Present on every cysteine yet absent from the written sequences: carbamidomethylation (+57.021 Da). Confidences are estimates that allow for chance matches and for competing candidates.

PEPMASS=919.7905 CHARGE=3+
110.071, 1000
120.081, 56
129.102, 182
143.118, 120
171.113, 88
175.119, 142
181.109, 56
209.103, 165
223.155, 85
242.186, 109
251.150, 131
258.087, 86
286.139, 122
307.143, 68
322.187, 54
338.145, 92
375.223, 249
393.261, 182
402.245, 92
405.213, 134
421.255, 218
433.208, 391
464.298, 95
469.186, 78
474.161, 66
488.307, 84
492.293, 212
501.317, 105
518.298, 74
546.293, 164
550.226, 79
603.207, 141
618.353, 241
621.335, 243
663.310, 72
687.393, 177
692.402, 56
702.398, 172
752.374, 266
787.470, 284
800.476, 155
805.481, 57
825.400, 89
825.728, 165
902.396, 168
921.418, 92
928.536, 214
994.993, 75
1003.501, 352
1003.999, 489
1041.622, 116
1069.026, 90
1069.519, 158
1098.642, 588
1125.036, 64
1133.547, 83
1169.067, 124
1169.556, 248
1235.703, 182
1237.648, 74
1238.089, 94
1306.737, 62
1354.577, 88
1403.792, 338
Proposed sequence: GILHAEMPCSEEPAHGLQLWVNLR, 99%
PTMs: only the fixed ones
Monoisotopic mass: 2756.3527 Da
Precursor error: -1.1 ppm
Cleavages seen: 17 of 23
Order not shown by the fragments: G1-I2, P8-E12, N22-L23
Fragment matches:
immonium H: 110.071
a2: 143.118
b2: 171.113
y1: 175.119
HA-CO internal: 181.109
HA internal: 209.103
LH-CO internal: 223.155
LH internal: 251.150
LHA internal: 322.187
HAE internal: 338.145
a4: 393.261
y3: 402.245
b4: 421.255
a5: 464.298
HAEM internal: 469.186
b5: 492.293
y4: 501.317
PCSEE internal: 603.207
y10++: 618.353
b6: 621.335
y5: 687.393
y12++: 702.398
b7: 752.374
y6: 800.476
y21+++: 825.400
y21+++ iso1: 825.728
y7: 928.536
y17-NH3++: 994.993
y17++: 1003.501
y17++ iso1: 1003.999
y8: 1041.622
y18++: 1069.026
y18++ iso1: 1069.519
y9: 1098.642
y19-NH3++: 1125.036
y19++: 1133.547
y20++: 1169.067
b21-H2O++: 1169.556
y10: 1235.703
y11: 1306.737
b12: 1354.577
y12: 1403.792

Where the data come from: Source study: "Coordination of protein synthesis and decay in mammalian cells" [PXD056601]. Organism: Mus musculus. The study asks how changes in global protein synthesis rates alter protein degradation and dilution rates in mammalian cells. It combines live-cell imaging and modelling with label-free proteomics of mouse fibroblasts (NIH/3T3) and mouse embryonic stem cells (CGR8) treated with cycloheximide or DMSO vehicle. Proteolytic enzyme: trypsin. Fragmentation by HCD; spectra measured on Orbitrap Exploris 480.